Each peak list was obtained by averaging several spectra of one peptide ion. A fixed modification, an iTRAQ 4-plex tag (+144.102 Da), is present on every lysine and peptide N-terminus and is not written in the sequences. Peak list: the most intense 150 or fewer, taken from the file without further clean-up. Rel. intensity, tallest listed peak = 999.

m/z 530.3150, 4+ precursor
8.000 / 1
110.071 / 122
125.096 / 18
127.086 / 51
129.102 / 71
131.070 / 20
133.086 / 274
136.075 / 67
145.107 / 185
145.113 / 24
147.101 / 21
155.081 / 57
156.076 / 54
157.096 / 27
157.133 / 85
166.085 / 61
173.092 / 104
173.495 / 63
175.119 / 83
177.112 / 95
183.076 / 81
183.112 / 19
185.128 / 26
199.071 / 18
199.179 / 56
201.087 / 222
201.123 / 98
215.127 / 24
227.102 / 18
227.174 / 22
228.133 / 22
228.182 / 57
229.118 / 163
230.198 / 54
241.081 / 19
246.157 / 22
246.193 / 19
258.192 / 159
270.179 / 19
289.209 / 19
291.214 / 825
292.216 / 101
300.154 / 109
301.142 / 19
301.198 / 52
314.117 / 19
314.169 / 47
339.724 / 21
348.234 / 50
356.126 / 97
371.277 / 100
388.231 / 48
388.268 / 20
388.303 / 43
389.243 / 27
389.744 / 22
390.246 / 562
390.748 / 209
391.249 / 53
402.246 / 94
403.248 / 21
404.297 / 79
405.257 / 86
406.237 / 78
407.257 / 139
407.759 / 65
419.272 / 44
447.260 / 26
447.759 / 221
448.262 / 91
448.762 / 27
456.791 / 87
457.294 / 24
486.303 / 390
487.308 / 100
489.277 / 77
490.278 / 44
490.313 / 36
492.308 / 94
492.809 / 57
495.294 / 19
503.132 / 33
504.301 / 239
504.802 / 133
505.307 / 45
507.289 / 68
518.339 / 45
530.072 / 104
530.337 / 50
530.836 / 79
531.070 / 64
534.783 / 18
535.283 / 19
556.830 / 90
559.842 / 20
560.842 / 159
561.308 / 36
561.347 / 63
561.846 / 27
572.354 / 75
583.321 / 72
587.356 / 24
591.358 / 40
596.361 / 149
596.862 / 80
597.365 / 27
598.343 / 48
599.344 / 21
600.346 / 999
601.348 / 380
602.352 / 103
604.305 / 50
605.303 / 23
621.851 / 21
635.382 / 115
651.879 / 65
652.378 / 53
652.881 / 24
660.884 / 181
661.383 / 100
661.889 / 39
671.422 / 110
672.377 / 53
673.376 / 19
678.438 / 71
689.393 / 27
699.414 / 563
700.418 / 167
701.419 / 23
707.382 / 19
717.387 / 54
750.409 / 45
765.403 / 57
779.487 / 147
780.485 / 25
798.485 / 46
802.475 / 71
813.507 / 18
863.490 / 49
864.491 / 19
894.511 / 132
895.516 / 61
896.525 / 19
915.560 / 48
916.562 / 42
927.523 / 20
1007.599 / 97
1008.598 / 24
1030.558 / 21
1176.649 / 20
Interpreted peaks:
y1: 291.214
y2: 406.237
y3: 678.438
y3(2+): 339.724
y4: 779.487
y4(2+): 390.246
y5: 894.511
y5(2+): 447.759
y6: 1007.599
y6(2+): 504.301
y7(2+): 560.842
y8(2+): 596.361
y9(2+): 660.884
y13(3+): 583.321
b1: 258.192
b2: 371.277
b3: 486.303
b4: 600.346
b5: 699.414
b6: 798.485
b7: 927.523
y2-H2O: 388.231
y6-H2O(2+): 495.294
y8-H2O(2+): 587.356
y9-H2O(2+): 651.879
a1: 230.198
a4: 572.354
a5: 671.422
internal AL-CO: 157.133
internal EA-CO: 173.092
internal EA-H2O: 183.076
internal AL: 185.128
internal LL-CO: 199.179
internal EA: 201.087
internal LD-CO: 201.123
internal LL: 227.174
internal LD: 229.118
internal VEA: 300.154
internal EAL: 314.169
internal DTK: 489.277
internal DTKD: 604.305
intact tag: 145.107
y1 iso1: 292.216
y4(2+) iso1: 390.748
y4(2+) iso2: 391.249
y5(2+) iso1: 448.262
y5(2+) iso2: 448.762
b3 iso1: 487.308
internal DTK iso1: 490.278
y6(2+) iso1: 504.802
y6(2+) iso2: 505.307
y7(2+) iso1: 561.347
y7(2+) iso2: 561.846
y8(2+) iso1: 596.862
y8(2+) iso2: 597.365
b4 iso1: 601.348
b4 iso2: 602.352
internal DTKD iso1: 605.303
y9-H2O(2+) iso1: 652.378
y9-H2O(2+) iso2: 652.881
y9(2+) iso1: 661.383
y9(2+) iso2: 661.889
b5 iso1: 700.418
b5 iso2: 701.419
y4 iso1: 780.485
y5 iso1: 895.516
y5 iso2: 896.525
y6 iso1: 1008.598
Leading candidate: LLDNVVEALLDTKDK (99%)
Chemical formula: C86[13C]9H164N21[15N]3O29

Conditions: The sample was taken from Plasmodium falciparum. Fragmented using HCD.